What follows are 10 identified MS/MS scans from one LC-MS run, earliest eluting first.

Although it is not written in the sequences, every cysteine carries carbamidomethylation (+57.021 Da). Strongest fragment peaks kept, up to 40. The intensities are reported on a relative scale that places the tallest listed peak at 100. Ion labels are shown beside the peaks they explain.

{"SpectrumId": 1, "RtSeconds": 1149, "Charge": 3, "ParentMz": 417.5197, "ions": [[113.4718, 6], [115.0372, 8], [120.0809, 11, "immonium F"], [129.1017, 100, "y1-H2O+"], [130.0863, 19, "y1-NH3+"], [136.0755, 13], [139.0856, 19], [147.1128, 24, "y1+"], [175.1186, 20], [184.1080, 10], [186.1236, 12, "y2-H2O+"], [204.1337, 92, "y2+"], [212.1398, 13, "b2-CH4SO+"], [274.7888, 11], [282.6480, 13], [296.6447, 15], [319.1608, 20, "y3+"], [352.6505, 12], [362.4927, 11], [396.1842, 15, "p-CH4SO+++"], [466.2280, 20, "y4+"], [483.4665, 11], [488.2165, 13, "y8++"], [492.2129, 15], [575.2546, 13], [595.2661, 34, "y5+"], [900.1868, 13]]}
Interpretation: M(ox)KENHEFDGK [secure]
Monoisotopic mass: 1249.5397 Da; Precursor error: -2.0 ppm; Explained intensity: 66%

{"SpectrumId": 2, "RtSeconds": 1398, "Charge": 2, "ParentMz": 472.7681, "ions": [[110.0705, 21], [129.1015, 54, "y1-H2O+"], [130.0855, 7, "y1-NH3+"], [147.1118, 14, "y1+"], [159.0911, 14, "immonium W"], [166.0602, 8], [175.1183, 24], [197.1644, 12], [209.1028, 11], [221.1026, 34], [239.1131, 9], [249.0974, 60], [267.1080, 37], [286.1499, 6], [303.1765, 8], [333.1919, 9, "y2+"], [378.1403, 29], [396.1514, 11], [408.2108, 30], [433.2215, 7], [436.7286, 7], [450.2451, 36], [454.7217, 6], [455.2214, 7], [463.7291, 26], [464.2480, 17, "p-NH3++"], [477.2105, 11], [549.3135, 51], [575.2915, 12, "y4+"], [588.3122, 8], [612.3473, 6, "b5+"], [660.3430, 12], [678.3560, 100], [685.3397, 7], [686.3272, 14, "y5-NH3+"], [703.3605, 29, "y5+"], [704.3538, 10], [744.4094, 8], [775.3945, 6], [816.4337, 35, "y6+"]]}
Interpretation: KIQNQWK [secure]
Monoisotopic mass: 943.5240 Da; Precursor error: -2.4 ppm; Explained intensity: 26%
Another precursor seems to contribute: EHEVFQR, charge 2, m/z 472.73; its peaks: y1+ 175.1183, b2+ 267.1080, y2+ 303.1765, b3+ 396.1514, y3+ 450.2451, y4+ 549.3135, y5+ 678.3560

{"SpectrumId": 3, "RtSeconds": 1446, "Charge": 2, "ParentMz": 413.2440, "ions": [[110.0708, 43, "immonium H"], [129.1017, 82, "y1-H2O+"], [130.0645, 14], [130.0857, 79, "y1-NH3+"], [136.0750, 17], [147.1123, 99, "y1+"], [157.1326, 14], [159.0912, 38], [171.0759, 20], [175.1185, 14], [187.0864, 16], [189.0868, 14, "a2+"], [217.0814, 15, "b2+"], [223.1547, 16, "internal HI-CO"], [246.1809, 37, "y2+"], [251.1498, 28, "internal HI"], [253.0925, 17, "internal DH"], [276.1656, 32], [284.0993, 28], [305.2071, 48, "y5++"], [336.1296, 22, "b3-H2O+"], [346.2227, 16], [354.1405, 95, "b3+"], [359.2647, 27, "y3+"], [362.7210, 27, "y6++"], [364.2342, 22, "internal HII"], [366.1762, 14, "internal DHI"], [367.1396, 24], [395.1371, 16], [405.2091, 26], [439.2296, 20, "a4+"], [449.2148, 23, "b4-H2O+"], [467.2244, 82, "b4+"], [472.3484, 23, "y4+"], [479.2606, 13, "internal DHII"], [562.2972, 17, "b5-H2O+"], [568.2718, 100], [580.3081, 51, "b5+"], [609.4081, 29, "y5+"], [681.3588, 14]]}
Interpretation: TDHIIVK [secure]
Monoisotopic mass: 824.4756 Da; Precursor error: -2.6 ppm; Explained intensity: 71%

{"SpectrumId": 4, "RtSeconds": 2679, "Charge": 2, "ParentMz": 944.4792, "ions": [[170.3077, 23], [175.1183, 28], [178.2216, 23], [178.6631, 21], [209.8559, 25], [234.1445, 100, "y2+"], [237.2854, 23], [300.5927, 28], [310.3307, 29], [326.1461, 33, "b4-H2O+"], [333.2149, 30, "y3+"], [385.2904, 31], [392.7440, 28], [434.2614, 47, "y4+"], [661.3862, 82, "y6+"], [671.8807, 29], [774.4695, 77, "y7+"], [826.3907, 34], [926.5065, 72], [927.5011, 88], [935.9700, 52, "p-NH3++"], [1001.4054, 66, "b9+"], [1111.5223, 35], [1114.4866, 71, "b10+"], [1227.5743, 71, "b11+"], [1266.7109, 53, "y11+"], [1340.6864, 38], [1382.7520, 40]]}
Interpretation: GGTQYDQNHIILNTVSK [probable]
Monoisotopic mass: 1886.9486 Da; Precursor error: -2.5 ppm; Explained intensity: 53%

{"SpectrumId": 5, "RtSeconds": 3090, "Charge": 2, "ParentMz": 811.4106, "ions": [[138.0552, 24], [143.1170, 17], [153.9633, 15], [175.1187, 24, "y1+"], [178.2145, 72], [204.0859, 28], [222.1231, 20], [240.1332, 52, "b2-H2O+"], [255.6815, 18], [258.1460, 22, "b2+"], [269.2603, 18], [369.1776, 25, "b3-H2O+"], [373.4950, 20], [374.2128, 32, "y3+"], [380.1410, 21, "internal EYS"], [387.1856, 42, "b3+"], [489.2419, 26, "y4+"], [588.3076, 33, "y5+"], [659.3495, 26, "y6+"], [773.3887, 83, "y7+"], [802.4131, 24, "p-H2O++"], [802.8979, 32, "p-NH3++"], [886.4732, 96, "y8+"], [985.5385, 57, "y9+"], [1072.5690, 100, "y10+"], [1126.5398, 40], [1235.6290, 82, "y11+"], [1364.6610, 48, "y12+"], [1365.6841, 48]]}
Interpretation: EKEYSVLNAVDQAR [secure]
Monoisotopic mass: 1620.8107 Da; Precursor error: -2.5 ppm; Explained intensity: 72%

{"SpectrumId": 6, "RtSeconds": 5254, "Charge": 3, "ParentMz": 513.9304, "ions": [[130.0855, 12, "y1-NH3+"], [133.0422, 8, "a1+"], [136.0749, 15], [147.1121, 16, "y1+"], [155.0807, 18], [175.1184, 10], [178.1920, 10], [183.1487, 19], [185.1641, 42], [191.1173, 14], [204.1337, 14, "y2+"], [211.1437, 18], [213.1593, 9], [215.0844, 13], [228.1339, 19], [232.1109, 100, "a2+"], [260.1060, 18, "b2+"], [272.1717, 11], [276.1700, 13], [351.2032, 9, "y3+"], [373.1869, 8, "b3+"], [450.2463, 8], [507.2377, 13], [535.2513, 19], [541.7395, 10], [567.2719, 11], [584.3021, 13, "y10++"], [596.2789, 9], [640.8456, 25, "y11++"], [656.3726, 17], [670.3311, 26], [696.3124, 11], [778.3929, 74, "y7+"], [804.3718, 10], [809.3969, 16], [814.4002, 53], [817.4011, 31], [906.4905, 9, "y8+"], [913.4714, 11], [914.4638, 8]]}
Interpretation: CVLNFKPCGLFGK [secure]
Monoisotopic mass: 1538.7738 Da; Precursor error: -2.9 ppm; Explained intensity: 40%

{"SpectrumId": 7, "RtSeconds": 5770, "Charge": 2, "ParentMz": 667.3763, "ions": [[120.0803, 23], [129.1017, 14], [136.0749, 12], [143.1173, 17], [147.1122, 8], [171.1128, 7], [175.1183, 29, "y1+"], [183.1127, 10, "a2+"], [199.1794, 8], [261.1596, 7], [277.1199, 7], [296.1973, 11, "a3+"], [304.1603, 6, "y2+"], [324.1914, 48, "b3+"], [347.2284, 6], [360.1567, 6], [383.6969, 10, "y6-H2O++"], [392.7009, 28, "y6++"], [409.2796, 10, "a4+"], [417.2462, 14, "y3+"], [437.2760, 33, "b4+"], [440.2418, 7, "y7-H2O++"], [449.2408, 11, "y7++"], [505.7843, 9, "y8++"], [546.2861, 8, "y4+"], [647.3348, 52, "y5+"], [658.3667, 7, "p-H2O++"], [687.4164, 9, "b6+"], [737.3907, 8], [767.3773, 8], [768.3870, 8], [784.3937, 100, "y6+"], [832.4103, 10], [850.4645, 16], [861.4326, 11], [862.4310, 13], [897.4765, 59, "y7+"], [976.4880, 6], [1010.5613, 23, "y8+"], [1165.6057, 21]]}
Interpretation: (pyro)-QVILLHTELER [secure]
Monoisotopic mass: 1332.7402 Da; Precursor error: -1.6 ppm; Explained intensity: 69%

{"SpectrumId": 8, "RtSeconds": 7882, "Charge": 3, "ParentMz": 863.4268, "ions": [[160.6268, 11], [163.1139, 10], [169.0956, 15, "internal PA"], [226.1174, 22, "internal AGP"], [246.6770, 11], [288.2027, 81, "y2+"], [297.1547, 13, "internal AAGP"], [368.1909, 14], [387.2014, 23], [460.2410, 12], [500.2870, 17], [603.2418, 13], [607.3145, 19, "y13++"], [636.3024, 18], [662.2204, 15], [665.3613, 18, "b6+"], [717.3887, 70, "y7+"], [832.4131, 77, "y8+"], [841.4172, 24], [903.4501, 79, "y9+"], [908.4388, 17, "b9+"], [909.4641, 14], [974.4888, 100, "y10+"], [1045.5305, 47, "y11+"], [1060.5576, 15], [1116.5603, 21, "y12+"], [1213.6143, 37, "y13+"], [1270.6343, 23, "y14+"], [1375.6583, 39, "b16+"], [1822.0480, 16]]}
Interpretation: FSLFGLGGEPGGGAAGPAAAADGGTVDLR [probable]
Monoisotopic mass: 2587.2667 Da; Precursor error: -3.1 ppm; Explained intensity: 76%

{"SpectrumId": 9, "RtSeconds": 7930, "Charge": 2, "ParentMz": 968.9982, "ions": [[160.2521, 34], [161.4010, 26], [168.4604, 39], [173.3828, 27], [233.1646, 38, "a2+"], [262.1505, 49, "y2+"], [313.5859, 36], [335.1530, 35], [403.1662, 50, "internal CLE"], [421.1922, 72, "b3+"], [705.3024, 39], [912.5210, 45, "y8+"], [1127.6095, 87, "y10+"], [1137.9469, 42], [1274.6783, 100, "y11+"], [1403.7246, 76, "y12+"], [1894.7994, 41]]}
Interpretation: FLCLEFSQVNNPLISR [probable]
Monoisotopic mass: 1935.9877 Da; Precursor error: -3.0 ppm; Explained intensity: 62%

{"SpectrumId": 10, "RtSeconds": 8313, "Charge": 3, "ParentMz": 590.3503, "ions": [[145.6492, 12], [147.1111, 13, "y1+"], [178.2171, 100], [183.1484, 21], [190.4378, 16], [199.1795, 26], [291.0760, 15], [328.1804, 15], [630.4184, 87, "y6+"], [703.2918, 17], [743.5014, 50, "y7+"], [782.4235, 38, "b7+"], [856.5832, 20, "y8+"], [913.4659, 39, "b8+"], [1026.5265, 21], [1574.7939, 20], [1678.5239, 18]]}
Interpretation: SCKPIPVMLLGVTLLK [probable]
Monoisotopic mass: 1768.0355 Da; Precursor error: -3.6 ppm; Explained intensity: 47%

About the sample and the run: Sampled organism(s): Homo sapiens. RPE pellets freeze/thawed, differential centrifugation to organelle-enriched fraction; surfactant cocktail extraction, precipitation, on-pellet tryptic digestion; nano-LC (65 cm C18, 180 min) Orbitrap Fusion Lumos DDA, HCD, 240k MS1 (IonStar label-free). Enzyme used for proteolysis: trypsin. The mass spectrometer was Orbitrap Fusion Lumos.